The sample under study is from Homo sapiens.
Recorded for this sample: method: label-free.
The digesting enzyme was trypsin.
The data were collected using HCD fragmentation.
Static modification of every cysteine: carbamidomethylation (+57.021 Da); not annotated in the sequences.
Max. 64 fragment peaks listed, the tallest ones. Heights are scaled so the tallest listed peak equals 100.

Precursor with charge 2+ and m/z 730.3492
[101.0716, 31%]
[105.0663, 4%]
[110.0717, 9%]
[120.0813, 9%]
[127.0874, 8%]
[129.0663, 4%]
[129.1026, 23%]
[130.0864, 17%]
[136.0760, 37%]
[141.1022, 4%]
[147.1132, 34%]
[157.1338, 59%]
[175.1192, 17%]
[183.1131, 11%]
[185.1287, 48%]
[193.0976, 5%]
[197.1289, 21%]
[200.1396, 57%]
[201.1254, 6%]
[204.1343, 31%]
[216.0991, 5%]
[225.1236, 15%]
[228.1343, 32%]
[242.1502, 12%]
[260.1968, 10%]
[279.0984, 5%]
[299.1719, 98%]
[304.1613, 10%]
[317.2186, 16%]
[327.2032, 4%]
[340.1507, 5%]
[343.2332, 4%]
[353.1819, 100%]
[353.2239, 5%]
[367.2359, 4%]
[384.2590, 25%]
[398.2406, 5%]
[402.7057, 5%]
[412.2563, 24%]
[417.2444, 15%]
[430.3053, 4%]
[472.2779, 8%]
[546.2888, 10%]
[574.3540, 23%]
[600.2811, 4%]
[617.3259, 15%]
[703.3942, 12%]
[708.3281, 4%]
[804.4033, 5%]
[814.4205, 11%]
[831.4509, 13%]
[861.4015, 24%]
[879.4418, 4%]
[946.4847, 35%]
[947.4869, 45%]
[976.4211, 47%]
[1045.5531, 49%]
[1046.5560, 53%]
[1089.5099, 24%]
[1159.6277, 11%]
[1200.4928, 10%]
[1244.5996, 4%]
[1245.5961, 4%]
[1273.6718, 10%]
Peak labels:
y1 +R 175.12
y2 +E 304.16
y3 +L 417.24
y4 +E 546.29
y5 +A 617.33
y7 +ED 861.40
y8 +D 976.42
y9 +L 1089.51
b2 +QL 242.15
b2-NH3 225.12
b3-H2O 353.18
a1 101.07
Peptide: QLQ(deam)LDEDAELER
How sure: toss-up
Alternative assignments: Q(deam)LQLDEDAELER, long shot
Protein's organism: Homo sapiens
Precursor neutral mass: 1458.684 Da